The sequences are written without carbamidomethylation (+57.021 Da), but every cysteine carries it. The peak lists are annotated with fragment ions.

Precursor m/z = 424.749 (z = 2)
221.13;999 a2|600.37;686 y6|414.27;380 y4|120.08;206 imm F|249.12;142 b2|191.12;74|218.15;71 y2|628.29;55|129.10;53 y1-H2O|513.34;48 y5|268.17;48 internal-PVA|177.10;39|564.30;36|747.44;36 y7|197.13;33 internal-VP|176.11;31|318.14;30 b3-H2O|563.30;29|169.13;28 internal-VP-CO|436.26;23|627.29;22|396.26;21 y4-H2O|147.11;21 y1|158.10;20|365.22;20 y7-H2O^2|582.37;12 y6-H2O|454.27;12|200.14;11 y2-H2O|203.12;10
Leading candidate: TFSVPVAK
Match confidence: confident
Modified residues: none
Chemical formula: C40H65N9O11
Bonds covered: 6 of 7
Species: Homo sapiens
Neutral mass: 847.483 Da
Order not fixed by the main ion series: P5-V6

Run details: The sample material stems from Homo sapiens. MS2 fragmentation method: HCD.